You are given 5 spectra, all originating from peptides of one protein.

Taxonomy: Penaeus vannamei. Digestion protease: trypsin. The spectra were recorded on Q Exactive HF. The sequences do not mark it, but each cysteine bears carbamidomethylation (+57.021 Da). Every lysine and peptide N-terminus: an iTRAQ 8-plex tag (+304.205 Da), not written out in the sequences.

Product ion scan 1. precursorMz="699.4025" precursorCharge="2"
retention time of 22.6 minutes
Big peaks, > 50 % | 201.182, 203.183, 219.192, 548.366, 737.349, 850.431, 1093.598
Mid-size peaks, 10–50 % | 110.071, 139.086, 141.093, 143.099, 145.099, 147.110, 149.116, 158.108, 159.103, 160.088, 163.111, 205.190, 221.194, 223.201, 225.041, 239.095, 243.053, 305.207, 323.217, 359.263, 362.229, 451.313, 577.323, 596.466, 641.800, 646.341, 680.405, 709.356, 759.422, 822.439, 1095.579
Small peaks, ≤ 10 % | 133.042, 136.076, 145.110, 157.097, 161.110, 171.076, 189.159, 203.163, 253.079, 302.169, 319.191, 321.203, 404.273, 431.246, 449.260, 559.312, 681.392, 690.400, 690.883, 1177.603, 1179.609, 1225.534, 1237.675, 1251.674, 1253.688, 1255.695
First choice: GSQCIPK
How sure: 99%
Fragment assignments: 133.04 -> immonium C(cam), 305.21 -> tag ion, 362.23 -> b1, 431.25 -> b2-H2O, 449.26 -> b2, 451.31 -> y1, 548.37 -> y2, 559.31 -> b3-H2O, 577.32 -> b3, 690.40 -> precursor-H2O++, 690.88 -> precursor-NH3++, 709.36 -> a4, 737.35 -> b4, 822.44 -> a5, 850.43 -> b5

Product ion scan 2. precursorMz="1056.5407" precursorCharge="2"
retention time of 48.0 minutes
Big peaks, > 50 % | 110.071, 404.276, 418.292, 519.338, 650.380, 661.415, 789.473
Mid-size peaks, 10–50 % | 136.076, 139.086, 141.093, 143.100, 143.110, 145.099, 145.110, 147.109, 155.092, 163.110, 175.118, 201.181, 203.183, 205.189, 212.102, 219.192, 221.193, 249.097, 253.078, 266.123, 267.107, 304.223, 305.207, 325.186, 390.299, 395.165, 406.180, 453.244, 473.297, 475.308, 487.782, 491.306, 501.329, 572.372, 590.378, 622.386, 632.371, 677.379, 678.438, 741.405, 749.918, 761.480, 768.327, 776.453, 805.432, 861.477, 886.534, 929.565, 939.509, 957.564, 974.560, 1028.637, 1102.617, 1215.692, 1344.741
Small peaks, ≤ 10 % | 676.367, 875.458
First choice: LTMPNIQIEHQGTYY
How sure: 99%
Fragment assignments: 110.07 -> immonium H, 136.08 -> immonium Y, 325.19 -> int(PNI), 390.30 -> a1, 395.17 -> int(EHQ), 418.29 -> b1, 453.24 -> int(PNIQ), 501.33 -> b2-H2O, 519.34 -> b2, 622.39 -> a3, 632.37 -> b3-H2O, 650.38 -> b3, 741.41 -> b10++, 768.33 -> y6, 805.43 -> b11++, 861.48 -> b5, 875.46 -> b13-H2O++, 974.56 -> b6, 1102.62 -> b7, 1215.69 -> b8, 1344.74 -> b9

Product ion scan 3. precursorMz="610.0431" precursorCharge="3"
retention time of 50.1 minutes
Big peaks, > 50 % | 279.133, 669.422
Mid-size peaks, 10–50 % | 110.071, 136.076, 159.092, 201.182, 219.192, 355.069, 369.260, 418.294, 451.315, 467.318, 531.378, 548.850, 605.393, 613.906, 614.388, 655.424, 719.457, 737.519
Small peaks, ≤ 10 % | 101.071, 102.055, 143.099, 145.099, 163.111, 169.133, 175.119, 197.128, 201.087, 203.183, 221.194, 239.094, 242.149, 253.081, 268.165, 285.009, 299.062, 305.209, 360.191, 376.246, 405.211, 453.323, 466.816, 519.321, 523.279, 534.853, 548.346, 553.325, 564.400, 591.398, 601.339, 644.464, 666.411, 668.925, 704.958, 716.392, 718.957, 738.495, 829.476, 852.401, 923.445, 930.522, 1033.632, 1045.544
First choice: KPVYLQVIPY
How sure: 99%
Fragment assignments: 101.07 -> immonium Q, 136.08 -> immonium Y, 169.13 -> int(PV-CO), 197.13 -> int(PV), 242.15 -> int(LQ), 279.13 -> y2, 360.19 -> int(PVY), 369.26 -> b1++, 405.21 -> int(YLQ), 467.32 -> b3++, 548.85 -> b4++, 605.39 -> b5++, 669.42 -> b6++, 718.96 -> b7++, 719.46 -> b7++ isotope, 737.52 -> b1

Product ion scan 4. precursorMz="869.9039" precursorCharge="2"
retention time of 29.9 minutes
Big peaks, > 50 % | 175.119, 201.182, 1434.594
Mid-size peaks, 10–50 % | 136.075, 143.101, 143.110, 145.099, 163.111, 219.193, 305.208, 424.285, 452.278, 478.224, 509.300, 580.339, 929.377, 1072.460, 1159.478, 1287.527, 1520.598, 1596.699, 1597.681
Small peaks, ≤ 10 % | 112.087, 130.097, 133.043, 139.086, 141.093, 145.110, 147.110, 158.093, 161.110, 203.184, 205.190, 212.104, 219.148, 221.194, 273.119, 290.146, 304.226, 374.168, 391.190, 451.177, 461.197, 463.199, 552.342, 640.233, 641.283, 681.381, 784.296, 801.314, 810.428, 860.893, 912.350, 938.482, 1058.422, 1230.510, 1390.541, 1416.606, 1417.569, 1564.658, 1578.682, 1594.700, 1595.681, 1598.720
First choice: FGATEQCYSTDR
How sure: 99%
Fragment assignments: 112.09 -> immonium R-NH3, 133.04 -> immonium C(cam), 136.08 -> immonium Y, 158.09 -> y1-NH3, 175.12 -> y1, 273.12 -> y2-NH3, 290.15 -> y2, 374.17 -> y3-NH3, 391.19 -> y3, 424.29 -> a1, 452.28 -> b1, 461.20 -> y4-NH3, 478.22 -> y4, 509.30 -> b2, 552.34 -> a3, 580.34 -> b3, 641.28 -> y5, 681.38 -> b4, 784.30 -> y6-NH3, 801.31 -> y6, 810.43 -> b5, 860.89 -> precursor-H2O++, 912.35 -> y7-NH3, 929.38 -> y7, 938.48 -> b6, 1058.42 -> y8, 1159.48 -> y9, 1230.51 -> y10, 1287.53 -> y11, 1564.66 -> b11

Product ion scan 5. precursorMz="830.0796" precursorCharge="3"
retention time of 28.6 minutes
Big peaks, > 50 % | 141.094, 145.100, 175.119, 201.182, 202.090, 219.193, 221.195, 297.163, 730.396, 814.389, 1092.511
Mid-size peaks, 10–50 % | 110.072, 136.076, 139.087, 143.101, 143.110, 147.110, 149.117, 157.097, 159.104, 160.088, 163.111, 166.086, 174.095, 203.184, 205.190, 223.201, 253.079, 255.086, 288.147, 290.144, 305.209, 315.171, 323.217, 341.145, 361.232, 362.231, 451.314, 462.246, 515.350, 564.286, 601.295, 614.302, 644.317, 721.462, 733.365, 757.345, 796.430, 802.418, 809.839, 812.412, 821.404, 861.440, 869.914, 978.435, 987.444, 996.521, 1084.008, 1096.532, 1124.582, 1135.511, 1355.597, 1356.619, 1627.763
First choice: PLGCEPNEYQCDNKR
How sure: 99%
Fragment assignments: 136.08 -> immonium Y, 175.12 -> y1, 341.15 -> int(EPN), 361.23 -> y3++, 515.35 -> b2, 644.32 -> y7++, 721.46 -> y3, 757.35 -> y9-NH3++, 814.39 -> y10++, 861.44 -> b5, 869.91 -> y11-H2O++, 978.44 -> y13-H2O++, 987.44 -> y13++, 996.52 -> y5, 1124.58 -> y6, 1627.76 -> y10

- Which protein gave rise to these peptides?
  Basement membrane-specific heparan sulfate proteoglycan core protein (C7M84_024880, A0A3R7MHL2).

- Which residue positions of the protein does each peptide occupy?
  LTMPNIQIEHQGTYY (41-55), KPVYLQVIPY (69-78), PLGCEPNEYQCDNKR (125-139), GSQCIPK (181-187), FGATEQCYSTDR (327-338).

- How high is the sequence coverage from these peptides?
  The sequence coverage is 59 of 449 residues, equal to 13%.